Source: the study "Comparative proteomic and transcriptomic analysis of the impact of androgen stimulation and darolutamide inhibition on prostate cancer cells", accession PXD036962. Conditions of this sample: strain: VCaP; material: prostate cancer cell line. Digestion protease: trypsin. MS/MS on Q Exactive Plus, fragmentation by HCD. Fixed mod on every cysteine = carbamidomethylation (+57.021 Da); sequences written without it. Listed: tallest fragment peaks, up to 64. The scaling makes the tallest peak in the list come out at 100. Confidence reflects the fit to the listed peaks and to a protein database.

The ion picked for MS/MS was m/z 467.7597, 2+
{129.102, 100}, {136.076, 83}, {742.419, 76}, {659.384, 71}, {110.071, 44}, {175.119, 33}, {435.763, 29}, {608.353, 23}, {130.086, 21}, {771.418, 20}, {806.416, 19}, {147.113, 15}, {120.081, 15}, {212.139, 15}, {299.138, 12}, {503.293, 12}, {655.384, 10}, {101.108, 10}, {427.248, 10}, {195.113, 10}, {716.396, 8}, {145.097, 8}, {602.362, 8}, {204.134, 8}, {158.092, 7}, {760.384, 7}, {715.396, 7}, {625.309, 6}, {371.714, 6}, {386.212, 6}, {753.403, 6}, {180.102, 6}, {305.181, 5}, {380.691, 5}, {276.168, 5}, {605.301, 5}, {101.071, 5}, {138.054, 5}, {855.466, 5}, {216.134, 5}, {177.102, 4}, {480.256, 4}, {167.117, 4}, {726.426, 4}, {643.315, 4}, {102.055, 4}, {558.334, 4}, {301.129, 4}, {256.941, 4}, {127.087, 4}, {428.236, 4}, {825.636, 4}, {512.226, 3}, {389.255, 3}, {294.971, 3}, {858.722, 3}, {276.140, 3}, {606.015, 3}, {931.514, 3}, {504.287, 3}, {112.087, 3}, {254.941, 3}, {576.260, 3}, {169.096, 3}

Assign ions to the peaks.
- y1, 175.12
- y2, 276.17
- y3, 389.26
- y4, 503.29
- y5, 602.36
- y6, 659.38
- y7, 806.42
- b2, 276.14
- y1-NH3, 158.09
- y7-CH4SO, 742.42
- b2-CH4SO, 212.14
- a1, 101.11
- parent-CH4SO 2+, 435.76
- immonium R-NH3, 112.09

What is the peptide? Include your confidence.
KM[Oxidation]GVNLTR (prob. 99%)

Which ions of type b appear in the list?
b2.

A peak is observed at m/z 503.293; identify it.
Ion y4 is the peak at m/z 503.293: the last 4 residues (NLTR), charge 1+.

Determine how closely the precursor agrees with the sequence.
The theoretical value, m/z 467.7606, yields a relative error of -1.9 ppm.